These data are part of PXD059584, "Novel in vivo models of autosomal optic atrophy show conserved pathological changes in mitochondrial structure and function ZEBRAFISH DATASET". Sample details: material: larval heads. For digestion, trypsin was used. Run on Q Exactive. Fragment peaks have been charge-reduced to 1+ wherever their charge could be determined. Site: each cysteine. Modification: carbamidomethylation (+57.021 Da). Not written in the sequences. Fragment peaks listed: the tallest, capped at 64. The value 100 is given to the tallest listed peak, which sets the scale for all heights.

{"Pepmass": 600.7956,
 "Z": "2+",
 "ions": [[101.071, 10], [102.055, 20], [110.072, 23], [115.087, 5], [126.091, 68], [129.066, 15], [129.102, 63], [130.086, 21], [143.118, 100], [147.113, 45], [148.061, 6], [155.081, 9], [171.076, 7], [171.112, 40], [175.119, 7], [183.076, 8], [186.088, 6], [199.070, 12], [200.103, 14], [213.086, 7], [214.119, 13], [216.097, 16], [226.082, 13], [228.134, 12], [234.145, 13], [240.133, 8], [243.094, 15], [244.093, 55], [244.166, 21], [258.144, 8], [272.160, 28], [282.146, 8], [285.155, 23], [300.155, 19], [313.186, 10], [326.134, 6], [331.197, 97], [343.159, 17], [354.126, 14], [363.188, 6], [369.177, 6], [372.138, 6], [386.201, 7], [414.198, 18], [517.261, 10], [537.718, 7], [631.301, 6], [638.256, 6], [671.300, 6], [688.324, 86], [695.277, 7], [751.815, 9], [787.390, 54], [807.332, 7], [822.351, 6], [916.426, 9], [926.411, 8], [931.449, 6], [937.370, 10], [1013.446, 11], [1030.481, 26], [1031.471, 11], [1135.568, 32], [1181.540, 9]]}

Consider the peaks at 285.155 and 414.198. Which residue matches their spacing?
With a residue mass of 129.043, glutamate (E) matches the gap of 129.043.

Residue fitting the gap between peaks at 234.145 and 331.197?
Delta = 97.052; match: proline (P) (residue mass 97.053).

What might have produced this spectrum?
  AVNEVGNGEPSK, 0.99

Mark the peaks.
102.055 E immonium, 129.102 y1-H2O, 130.086 y1-NH3, 143.118 a2, 147.113 y1, 171.112 b2, 214.119 int(VN), 216.097 int(NE-CO), 226.082 int(NE-H2O), 234.145 y2, 244.093 int(NE), 285.155 b3, 313.186 y3-H2O, 331.197 y3, 343.159 int(VNE), 386.201 a4, 414.198 b4, 517.261 y5, 631.301 y6, 671.300 y7-NH3, 688.324 y7, 787.390 y8, 1013.446 y10-NH3, 1030.481 y10

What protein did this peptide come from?
Titin isoform X1 (ttn.1, A0AC58GHJ4), residues 9650 to 9661.

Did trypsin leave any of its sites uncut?
Missed cleavages: none.

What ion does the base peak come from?
m/z 143.118 corresponds to a2, i.e. the first 2 residues (AV), charge 1+, minus CO.